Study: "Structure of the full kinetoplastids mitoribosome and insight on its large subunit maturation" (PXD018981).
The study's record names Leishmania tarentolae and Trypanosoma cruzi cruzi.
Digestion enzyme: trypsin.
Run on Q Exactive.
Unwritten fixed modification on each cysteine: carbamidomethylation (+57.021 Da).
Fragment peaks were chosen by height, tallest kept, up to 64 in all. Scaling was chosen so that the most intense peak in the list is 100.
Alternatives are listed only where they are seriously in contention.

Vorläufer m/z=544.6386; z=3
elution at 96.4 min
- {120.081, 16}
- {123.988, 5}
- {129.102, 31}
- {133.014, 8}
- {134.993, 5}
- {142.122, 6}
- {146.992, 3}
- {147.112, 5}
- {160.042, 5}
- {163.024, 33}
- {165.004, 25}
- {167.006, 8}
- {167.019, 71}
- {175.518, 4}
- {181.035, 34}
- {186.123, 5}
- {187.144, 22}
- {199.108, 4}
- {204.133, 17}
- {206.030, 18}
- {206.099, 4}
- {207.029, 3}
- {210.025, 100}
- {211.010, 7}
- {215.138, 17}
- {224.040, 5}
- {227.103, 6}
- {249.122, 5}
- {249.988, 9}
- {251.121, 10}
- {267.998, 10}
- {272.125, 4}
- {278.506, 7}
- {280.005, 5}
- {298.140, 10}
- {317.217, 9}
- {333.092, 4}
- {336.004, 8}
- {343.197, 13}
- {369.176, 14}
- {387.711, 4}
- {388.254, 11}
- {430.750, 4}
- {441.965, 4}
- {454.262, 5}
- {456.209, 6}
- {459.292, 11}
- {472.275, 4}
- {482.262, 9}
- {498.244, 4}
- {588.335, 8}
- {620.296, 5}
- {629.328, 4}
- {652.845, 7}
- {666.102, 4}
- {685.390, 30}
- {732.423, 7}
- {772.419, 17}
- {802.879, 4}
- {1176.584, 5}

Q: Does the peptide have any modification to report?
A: The answer is no.

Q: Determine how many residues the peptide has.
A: Length: 15 residues.

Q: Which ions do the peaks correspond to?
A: 120.081 is immonium F, 129.102 is y1-18, 147.112 is y1, 186.123 is y2-18, 187.144 is a2, 204.133 is y2, 215.138 is b2, 272.125 is int. EAA, 298.140 is int. PEA, 317.217 is y3, 343.197 is y7^2, 369.176 is int. PEAA, 388.254 is y4, 430.750 is b7^2, 459.292 is y5, 472.275 is int. TIKE, 482.262 is int. PEAAI, 588.335 is y6, 652.845 is y12^2, 685.390 is y7, 732.423 is b6, 772.419 is y8, 1176.584 is y11

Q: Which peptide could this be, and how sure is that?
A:
#1 ITIKEFQSPEAAIGK [high, 99%]

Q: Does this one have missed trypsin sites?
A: Number missed: 1, directly after K4.

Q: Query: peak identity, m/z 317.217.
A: The ion y3 gives the peak at m/z 317.217; it corresponds to the last 3 residues (IGK), charge 1+.

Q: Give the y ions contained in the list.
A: y1, y2, y3, y4, y5, y6, y7, y8, y11 and y12.

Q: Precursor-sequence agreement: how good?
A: Computed m/z 544.6383, giving +0.6 ppm error.